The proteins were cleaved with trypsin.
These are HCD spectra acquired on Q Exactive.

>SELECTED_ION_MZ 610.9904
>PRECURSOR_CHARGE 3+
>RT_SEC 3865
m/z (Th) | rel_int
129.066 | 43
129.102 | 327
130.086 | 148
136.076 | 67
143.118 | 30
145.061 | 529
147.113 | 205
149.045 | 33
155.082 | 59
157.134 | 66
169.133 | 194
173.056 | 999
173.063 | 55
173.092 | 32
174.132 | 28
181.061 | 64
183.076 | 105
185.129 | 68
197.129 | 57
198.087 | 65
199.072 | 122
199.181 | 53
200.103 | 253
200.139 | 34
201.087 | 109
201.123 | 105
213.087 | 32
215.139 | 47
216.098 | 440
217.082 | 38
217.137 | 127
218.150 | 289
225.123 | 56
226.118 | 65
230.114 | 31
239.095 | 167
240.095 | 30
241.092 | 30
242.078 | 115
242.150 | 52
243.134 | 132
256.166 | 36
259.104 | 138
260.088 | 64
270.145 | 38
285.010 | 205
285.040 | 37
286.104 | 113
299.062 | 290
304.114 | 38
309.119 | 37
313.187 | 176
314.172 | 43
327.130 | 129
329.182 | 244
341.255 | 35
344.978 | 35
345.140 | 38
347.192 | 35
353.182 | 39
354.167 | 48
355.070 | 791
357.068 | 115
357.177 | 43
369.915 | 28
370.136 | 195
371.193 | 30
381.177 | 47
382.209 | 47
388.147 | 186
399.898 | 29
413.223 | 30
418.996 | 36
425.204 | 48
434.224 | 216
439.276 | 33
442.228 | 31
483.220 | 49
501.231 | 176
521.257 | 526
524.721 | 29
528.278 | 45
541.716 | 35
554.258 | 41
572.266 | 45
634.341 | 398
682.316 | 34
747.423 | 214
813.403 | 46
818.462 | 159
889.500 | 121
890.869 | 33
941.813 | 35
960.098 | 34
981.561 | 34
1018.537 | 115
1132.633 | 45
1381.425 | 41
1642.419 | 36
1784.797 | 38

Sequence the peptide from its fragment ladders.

The precursor sits at m/z 610.9904 with charge 3+, so the neutral mass is 1829.949 Da.

y series, reading in from the C-terminus, initial value water plus a proton (19.018):
y1 147.113: +128.095 = K
y2 218.150: +71.037 = A
y3 347.192: +129.042 = E
y4 434.224: +87.032 = S
y5 521.257: +87.033 = S
y6 634.341: +113.084 = L/I
y7 747.423: +113.082 = L/I
y8 818.462: +71.039 = A
y9 889.500: +71.038 = A
y10 1018.537: +129.037 = E
From the last y ion to the intact peptide (MH+): 812.42 = a gap, left open

b series (read from the N-terminus; start 1.007, a proton):
b? 173.056: +172.049 = perhaps D + G (order unknown)
b? 260.088: +87.032 = S
b? 388.147: +128.059 = Q
b? 501.231: +113.084 = L/I
b? 572.266: +71.035 = A
b? 813.403: +241.137 = perhaps L/I + Q (order unknown)

Putting the steps together: [172.049]SQLA[241.137]EAALLSSEAK. This is not a full sequence. Any L could be I.

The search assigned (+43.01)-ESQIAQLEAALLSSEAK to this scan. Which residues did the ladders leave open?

(+43.01)-E accounts for the 172.049 gap (calc. 172.048).
QL accounts for the 241.137 gap (calc. 241.143).
The peptide's calculated mass is 1829.937 Da.

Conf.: probable
Annotation: {"129.102": "y(1)-H2O", "130.086": "y(1)-NH3", "145.061": "a(1)", "147.113": "y(1)", "157.134": "int(IA-CO)", "173.056": "b(1)", "173.092": "int(EA-CO)", "183.076": "int(EA-H2O)", "185.129": "int(IA)", "198.087": "int(SQ-H2O)", "199.072": "int(SE-H2O)", "200.103": "int(AQ)", "200.139": "y(2)-H2O", "201.087": "int(EA)", "201.123": "y(2)-NH3", "215.139": "int(LE-CO)", "216.098": "int(SQ)", "217.082": "int(SE)", "218.150": "y(2)", "225.123": "int(LE-H2O)", "242.078": "b(2)-H2O", "242.150": "int(QI)", "243.134": "int(LE)", "256.166": "int(AAL)", "260.088": "b(2)", "286.104": "int(SSE-H2O)", "304.114": "int(SSE)", "313.187": "int(QIA)", "314.172": "int(LEA)", "329.182": "y(3)-H2O", "347.192": "y(3)", "353.182": "int(QLE-H2O)", "370.136": "b(3)-H2O", "371.193": "int(QLE)", "388.147": "b(3)", "434.224": "y(4)", "442.228": "int(AQLE)", "483.220": "b(4)-H2O", "501.231": "b(4)", "521.257": "y(5)", "554.258": "b(5)-H2O", "572.266": "b(5)", "634.341": "y(6)", "682.316": "b(6)-H2O", "747.423": "y(7)", "813.403": "b(7)", "818.462": "y(8)", "889.500": "y(9)", "1018.537": "y(10)"}